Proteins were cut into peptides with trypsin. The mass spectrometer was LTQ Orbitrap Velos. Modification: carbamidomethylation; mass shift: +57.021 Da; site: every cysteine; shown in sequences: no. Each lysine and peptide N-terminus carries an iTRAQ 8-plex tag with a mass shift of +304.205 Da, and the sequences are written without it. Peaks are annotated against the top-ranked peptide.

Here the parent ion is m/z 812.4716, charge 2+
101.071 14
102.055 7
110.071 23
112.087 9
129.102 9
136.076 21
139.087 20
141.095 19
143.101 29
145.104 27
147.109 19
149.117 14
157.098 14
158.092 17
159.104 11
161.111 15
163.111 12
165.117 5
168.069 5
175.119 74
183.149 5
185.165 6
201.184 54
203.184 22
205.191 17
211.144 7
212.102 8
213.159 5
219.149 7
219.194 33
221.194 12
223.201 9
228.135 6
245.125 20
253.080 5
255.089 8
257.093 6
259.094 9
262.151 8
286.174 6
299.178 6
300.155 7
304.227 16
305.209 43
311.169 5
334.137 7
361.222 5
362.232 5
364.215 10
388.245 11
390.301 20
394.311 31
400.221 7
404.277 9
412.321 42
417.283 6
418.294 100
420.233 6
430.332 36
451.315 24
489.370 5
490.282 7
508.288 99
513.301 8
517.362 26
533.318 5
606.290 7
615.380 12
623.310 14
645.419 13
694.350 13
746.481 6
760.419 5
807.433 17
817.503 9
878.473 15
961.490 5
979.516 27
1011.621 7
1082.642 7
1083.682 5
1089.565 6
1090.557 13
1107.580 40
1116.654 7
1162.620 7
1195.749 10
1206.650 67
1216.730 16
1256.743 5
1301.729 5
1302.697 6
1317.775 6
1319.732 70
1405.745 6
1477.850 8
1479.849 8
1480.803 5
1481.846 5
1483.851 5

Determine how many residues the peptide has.
12 residues.

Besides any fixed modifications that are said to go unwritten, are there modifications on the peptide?
No, none.

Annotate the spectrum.
m/z 101.071: imm(Q)
m/z 112.087: imm(R-NH3)
m/z 158.092: y1-NH3
m/z 175.119: y1
m/z 245.125: y2-NH3
m/z 262.151: y2
m/z 286.174: int. TAL
m/z 300.155: int. LAD
m/z 334.137: int. ADF
m/z 361.222: y3
m/z 390.301: a1
m/z 400.221: int. VQTA
m/z 418.294: b1
m/z 489.370: a2
m/z 490.282: y4-H2O
m/z 508.288: y4
m/z 517.362: b2
m/z 606.290: y5-NH3
m/z 623.310: y5
m/z 645.419: b3
m/z 694.350: y6
m/z 746.481: b4
m/z 807.433: y7
m/z 817.503: b5
m/z 878.473: y8
m/z 979.516: y9
m/z 1089.565: y10-H2O
m/z 1090.557: y10-NH3
m/z 1107.580: y10
m/z 1116.654: b8
m/z 1206.650: y11

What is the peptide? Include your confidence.
IVQTALADFVSR
Conf.: 99%
Alternative assignments: none found